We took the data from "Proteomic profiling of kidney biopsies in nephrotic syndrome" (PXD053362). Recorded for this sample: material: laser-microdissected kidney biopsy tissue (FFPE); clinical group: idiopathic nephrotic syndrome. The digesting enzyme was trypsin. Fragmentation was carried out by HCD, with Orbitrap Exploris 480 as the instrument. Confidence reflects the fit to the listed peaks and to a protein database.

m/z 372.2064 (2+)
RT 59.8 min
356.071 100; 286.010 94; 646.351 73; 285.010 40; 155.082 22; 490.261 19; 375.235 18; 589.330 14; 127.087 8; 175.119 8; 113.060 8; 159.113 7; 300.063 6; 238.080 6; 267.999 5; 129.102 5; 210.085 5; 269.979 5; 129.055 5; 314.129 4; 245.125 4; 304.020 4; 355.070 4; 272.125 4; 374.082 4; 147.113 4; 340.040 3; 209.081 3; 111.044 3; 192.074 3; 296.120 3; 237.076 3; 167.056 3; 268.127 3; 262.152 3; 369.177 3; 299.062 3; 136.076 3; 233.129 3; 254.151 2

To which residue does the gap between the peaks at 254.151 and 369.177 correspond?
gap=115.026; residue=aspartate (D); residue mass=115.027

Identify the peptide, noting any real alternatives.
1) PGVDLSR 0.99

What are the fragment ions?
175.119 = y1 | 262.152 = y2 | 375.235 = y3 | 490.261 = y4 | 589.330 = y5 | 646.351 = y6 | 155.082 = b2 | 254.151 = b3 | 369.177 = b4 | 245.125 = y2-NH3 | 127.087 = a2 | 272.125 = GVD internal

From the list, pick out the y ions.
y1, y2, y3, y4, y5 and y6.